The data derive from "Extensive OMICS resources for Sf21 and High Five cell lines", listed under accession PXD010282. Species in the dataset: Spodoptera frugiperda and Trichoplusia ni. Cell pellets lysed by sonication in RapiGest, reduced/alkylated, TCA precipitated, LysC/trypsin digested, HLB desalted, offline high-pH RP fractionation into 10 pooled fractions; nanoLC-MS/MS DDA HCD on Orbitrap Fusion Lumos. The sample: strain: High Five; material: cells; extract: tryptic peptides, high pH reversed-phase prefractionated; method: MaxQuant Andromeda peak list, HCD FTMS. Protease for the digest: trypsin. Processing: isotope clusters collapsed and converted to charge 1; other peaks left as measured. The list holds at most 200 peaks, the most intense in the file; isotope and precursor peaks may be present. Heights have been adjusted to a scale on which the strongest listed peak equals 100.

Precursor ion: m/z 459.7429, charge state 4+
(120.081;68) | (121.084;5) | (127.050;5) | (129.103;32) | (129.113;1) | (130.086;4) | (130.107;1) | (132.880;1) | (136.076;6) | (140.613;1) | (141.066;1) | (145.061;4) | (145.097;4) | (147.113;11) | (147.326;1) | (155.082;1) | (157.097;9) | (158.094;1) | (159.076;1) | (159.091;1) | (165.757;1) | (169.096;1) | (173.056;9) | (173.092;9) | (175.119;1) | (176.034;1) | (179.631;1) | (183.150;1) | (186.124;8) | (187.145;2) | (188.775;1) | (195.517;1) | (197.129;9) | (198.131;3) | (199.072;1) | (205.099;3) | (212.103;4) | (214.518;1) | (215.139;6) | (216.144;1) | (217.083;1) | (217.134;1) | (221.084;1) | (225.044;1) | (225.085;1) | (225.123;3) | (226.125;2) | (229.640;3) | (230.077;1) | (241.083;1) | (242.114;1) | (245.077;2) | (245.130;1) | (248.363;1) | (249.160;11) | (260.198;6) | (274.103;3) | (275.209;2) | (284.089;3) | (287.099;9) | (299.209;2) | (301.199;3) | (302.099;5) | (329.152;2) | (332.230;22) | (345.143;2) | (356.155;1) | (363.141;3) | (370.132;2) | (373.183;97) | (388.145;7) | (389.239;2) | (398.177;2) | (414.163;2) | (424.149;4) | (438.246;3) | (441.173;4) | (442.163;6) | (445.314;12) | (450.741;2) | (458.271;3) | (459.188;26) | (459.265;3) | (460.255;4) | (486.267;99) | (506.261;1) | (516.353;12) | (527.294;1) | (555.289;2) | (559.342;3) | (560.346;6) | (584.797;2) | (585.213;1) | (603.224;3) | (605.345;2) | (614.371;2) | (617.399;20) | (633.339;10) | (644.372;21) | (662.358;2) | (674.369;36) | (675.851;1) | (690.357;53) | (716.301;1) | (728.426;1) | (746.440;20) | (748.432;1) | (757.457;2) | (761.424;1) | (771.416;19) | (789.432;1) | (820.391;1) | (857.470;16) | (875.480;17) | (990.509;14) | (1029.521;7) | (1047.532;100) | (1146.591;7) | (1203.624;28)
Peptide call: RTDIFGVGDEETAIGKK
How sure: 0.99
Modifications: none
Chemical formula: C79H130N22O28
Measured neutral mass: 1834.942 Da
Order not fixed by the main ion series: R1-D3
Fragment ions:
ion	m/z
immonium F	120.081
immonium F iso1	121.084
y1-H2O	129.103
a1	129.113
y1-NH3	130.086
y1-H2O iso1	130.107
int GD-CO	145.061
int TA-CO	145.097
y1	147.113
int TA-H2O	155.082
int GV	157.097
int GD	173.056
int TA	173.092
int GK	186.124
int TD-H2O	199.072
int FG	205.099
int TD	217.083
int DE	245.077
y2	275.209
int GDE-H2O	284.089
int IGK	299.209
int GDE	302.099
y3	332.230
b3-NH3	356.155
b3	373.183
y8++	438.246
y4	445.314
a4	458.271
b4	486.267
y5	516.353
a5	605.345
y6	617.399
b5	633.339
y13++	675.851
b6	690.357
y7-H2O	728.426
y7	746.440
b7-H2O	771.416
b7	789.432
y8-H2O	857.470
y8	875.480
y9	990.509
y10-H2O	1029.521
y10	1047.532
y12	1203.624